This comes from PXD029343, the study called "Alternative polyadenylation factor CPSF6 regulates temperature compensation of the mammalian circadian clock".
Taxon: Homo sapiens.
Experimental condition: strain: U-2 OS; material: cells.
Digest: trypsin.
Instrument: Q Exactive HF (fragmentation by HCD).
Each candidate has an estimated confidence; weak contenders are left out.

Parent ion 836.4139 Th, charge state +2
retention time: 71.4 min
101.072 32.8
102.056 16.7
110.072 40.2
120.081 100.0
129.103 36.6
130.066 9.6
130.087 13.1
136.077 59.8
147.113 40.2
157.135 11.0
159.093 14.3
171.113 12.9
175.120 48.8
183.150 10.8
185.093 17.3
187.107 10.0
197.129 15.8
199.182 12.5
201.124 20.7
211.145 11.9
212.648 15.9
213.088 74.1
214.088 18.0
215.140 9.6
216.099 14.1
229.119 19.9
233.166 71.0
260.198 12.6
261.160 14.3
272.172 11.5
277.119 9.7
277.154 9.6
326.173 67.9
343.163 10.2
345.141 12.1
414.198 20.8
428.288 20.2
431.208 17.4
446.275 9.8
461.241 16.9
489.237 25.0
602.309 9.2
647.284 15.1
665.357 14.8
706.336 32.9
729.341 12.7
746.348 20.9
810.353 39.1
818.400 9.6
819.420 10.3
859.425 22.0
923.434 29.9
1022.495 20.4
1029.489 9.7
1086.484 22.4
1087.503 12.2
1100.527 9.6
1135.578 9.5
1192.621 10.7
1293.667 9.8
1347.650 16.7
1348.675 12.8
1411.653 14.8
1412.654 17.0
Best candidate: FIPDIYIYTDHM[Oxidation]K, 0.99
Molecular formula: C79H114N16O22S
Theoretical neutral mass: 1670.8014 Da
Mass error: +7.1 ppm
Taxon: Homo sapiens
Neutral mass: 1670.813 Da
Explained peaks: imm. H at 110.072, imm. F at 120.081, y1-H2O at 129.103, y1-NH3 at 130.087, imm. Y at 136.077, y1 at 147.113, a2 at 233.166, b2 at 261.160, y2-NH3 at 277.119, internal-IPD at 326.173, y3 at 431.208, internal-PDIY at 489.237, y5 at 647.284, y11(2+) at 706.336, y6-CH4SO at 746.348, y6 at 810.353, y7 at 923.434, y8-CH4SO at 1022.495, y8 at 1086.484, y9-CH4SO at 1135.578, y11 at 1411.653, y11 isotope at 1412.654